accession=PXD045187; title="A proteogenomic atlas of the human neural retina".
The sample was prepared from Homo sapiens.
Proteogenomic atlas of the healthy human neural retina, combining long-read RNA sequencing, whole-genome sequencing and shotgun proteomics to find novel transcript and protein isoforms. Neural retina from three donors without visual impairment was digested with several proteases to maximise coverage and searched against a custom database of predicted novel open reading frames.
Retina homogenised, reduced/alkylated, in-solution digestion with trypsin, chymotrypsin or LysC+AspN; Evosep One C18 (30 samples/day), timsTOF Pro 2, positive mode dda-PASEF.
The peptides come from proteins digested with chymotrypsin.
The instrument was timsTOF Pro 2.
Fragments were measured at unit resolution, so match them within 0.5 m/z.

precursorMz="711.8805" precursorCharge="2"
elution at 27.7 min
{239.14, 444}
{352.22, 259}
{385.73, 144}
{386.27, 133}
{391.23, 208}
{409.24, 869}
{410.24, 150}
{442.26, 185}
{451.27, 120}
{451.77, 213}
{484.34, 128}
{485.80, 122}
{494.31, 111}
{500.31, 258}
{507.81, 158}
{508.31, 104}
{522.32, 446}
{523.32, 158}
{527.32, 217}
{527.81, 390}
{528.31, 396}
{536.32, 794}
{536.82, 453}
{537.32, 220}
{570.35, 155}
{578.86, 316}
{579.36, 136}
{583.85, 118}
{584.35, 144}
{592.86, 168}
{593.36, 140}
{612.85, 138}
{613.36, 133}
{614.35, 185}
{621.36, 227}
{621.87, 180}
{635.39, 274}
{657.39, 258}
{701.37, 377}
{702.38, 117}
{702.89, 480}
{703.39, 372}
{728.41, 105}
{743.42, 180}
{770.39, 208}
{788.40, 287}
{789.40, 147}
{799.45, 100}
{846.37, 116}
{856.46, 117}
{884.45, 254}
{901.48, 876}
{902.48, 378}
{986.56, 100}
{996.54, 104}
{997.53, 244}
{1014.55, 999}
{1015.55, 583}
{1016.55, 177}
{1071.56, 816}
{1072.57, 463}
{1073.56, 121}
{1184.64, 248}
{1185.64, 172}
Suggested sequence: SAKVNNSSLIGLGY
Confidence in the match: almost certain, 99%
Molecular formula: C62H103N17O21
Calculated mass: 1421.7514 Da
Precursor error: -3.5 ppm
Bonds covered: 9 of 13
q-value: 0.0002
Source protein: Non-selective voltage-gated ion channel VDAC1 (VDAC1, P21796)
Observed mass: 1421.746 Da
Ions assigned: 1014.55 (b10); 901.48 (b9); 409.24 (y4); 1071.56 (b11); 536.32 (b11(2+)); 1015.55 (b10 iso1); 702.89 (prec-18(2+)); 1072.57 (b11 iso1); 522.32 (y5); 239.14 (y2); 902.48 (b9 iso1); 701.37 (b7); 788.40 (b8); 635.39 (y6); 352.22 (y3); 500.31 (b5); 884.45 (b9-17); 1184.64 (b12); 997.53 (b10-17); 391.23 (y4-18); 770.39 (b8-18); 614.35 (b6); 1185.64 (b12 iso1); 523.32 (y5 iso1); 410.24 (y4 iso1); 789.40 (b8 iso1); 386.27 (b4); 702.38 (b7 iso1); 996.54 (b10-18); 986.56 (a10)